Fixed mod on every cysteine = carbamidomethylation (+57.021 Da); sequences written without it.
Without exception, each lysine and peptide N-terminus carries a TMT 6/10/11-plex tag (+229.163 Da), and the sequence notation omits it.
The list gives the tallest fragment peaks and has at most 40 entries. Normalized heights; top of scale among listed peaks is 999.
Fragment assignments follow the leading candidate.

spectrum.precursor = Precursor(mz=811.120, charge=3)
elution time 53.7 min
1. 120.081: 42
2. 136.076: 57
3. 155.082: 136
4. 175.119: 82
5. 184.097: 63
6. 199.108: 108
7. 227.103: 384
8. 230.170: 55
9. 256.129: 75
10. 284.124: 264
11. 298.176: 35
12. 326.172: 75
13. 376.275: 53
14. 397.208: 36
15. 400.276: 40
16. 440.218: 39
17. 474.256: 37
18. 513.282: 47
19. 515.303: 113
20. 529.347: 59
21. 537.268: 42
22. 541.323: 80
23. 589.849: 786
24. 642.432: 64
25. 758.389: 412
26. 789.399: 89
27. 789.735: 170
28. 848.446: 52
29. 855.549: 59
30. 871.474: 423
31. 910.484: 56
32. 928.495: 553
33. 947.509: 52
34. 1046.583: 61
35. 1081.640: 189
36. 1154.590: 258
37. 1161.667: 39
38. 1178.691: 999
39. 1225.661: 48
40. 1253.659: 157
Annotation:
| m/z | ion |
|---|---|
| 175.119 | y1+ |
| 529.347 | y5+ |
| 642.432 | y6+ |
| 855.549 | y8+ |
| 1081.640 | y10+ |
| 541.323 | y10++ |
| 1178.691 | y11+ |
| 589.849 | y11++ |
| 400.276 | b2+ |
| 515.303 | b3+ |
| 758.389 | b5+ |
| 871.474 | b6+ |
| 928.495 | b7+ |
| 1154.590 | b9+ |
| 1253.659 | b10+ |
| 1161.667 | y11-NH3+ |
| 910.484 | b7-H2O+ |
| 1225.661 | a10+ |
| 155.082 | internal-GP |
| 199.108 | internal-PE-CO |
| 227.103 | internal-PE |
| 284.124 | internal-GPE |
| 326.172 | internal-PEV |
| 397.208 | internal-LGPE |
| 440.218 | internal-PENV |
| 537.268 | internal-PPENV |
| 230.170 | intact tag |
Peptide matches: {"AVDQDLGPEVPPENVLGALLR": "high"}
Explained intensity: 87% | Backbone bonds with an ion: 12 of 20 | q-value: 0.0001 | Species: Rattus norvegicus | Precursor neutral mass: 2430.338 Da

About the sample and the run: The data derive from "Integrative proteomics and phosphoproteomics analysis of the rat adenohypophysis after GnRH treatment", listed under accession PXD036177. Organism(s): Rattus norvegicus. The sample: material: adenohypophysis; multiplexed conditions: negative control and GnRH (gonadorelin) treated. Enzyme: trypsin. Acquisition: HCD on Q Exactive HF.